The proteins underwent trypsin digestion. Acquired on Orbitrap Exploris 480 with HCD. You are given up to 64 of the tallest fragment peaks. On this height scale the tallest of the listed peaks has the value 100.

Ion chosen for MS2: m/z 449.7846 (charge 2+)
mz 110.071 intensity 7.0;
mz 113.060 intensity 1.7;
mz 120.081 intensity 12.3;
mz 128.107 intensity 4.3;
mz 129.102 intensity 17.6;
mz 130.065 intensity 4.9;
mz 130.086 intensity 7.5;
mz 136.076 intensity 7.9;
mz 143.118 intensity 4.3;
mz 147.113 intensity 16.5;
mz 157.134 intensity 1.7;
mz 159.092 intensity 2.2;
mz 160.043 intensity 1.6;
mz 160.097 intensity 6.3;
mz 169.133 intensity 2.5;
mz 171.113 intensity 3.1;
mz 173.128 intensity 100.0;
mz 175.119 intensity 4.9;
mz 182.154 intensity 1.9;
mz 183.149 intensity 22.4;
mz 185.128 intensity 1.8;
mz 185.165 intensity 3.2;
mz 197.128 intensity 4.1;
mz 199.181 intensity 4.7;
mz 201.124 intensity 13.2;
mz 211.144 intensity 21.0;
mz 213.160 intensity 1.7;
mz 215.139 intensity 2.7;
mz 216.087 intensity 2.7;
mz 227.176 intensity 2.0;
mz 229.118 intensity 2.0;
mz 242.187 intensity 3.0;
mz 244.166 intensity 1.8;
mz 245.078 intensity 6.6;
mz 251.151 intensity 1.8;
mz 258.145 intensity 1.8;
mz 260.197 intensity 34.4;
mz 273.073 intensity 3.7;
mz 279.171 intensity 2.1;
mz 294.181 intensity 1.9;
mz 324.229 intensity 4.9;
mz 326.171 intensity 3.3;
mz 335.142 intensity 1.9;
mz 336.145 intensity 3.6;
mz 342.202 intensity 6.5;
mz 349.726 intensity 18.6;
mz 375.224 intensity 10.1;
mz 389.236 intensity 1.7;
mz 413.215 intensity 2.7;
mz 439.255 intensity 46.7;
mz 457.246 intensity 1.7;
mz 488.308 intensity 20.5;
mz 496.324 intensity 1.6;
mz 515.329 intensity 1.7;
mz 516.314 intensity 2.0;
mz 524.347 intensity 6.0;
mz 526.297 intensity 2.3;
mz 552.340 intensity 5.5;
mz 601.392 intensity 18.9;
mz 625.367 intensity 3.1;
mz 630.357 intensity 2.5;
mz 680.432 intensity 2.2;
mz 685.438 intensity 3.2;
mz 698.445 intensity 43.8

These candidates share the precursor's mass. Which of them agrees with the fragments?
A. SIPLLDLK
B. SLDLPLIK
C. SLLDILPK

SIPLLDLK (A).

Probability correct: 99%
Ions assigned: y1-H2O (129.102), y1-NH3 (130.086), y1 (147.113), a2 (173.128), int IP-CO (183.149), int LL-CO (199.181), b2 (201.124), int IP (211.144), int LL (227.176), int LD (229.118), y2-H2O (242.187), y2 (260.197), int IPL (324.229), int LLD (342.202), y6^2+ (349.726), y3 (375.224), int PLLD (439.255), y4 (488.308), b5 (524.347), int PLLDL (552.340), y5 (601.392), y6-H2O (680.432), y6 (698.445)